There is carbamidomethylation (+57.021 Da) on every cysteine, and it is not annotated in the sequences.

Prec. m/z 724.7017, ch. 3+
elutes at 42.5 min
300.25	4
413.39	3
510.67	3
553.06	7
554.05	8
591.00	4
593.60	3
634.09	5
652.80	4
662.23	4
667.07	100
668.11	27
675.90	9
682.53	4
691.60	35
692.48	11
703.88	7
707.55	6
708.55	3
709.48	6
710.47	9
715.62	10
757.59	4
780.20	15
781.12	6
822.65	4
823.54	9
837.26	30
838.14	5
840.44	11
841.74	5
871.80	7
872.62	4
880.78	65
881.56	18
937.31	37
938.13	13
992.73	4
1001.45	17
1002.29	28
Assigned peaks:
667.07  y10++
880.78  y14++
937.31  y15++
837.26  y13++
1001.45  y16++
780.20  y12++
840.44  b8
823.54  b8-NH3
675.90  b12++
710.47  b7-NH3
709.48  b7-H2O
300.25  b3
413.39  b4
Peptide candidates:
1. GIEISNLLPEQRM[Oxidation]QERGW (90%)
2. GIEISNLLPEQRMQERGW[Oxidation] (5%)
Same sequence; the site is what is uncertain.
Elemental formula: C93H150N28O30S
Matched intensity: 57%
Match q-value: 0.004
From protein: Pyridoxal 5'-phosphate synthase subunit PdxS (pdxS, P37527)
Position in protein: 277-294
Organism: Bacillus subtilis
Neutral mass: 2171.083 Da

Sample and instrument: The sample derives from Bacillus subtilis subsp. subtilis str. 168. Cleaved with trypsin. The data were collected using CID fragmentation. Expect fragment mass errors of up to 0.5 m/z.